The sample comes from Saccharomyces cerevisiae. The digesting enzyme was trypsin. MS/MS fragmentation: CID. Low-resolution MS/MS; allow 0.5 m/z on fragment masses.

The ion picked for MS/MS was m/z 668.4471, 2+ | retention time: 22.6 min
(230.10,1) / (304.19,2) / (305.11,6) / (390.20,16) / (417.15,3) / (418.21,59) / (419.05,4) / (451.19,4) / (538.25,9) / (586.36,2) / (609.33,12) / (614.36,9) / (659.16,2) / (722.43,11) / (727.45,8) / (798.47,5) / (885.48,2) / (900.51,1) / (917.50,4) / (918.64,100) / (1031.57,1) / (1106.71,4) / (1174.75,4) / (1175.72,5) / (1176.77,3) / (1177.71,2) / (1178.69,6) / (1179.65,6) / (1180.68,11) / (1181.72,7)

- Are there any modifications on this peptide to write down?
  Yes. Modification(s): an iTRAQ 8-plex tag on the N-terminus and an iTRAQ 8-plex tag on K7.

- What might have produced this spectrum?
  {"(itraq8)-LPVIASK(itraq8)": "99%"}

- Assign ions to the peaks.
  390.20 is a1 | 418.21 is b1 | 419.05 is b1 isotope | 451.19 is y1 | 538.25 is y2 | 586.36 is a3 | 609.33 is y3 | 614.36 is b3 | 722.43 is y4 | 727.45 is b4 | 798.47 is b5 | 885.48 is b6 | 900.51 is y6-H2O | 918.64 is y6

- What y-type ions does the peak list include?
  y1, y2, y3, y4 and y6.

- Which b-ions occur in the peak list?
  b1, b3, b4, b5 and b6.

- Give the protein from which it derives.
  Citrate synthase, mitochondrial (CIT1, P00890), residues 221 to 227.

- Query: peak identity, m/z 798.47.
  The ion b5 accounts for m/z 798.47: the first 5 residues (LPVIA), charge 1+.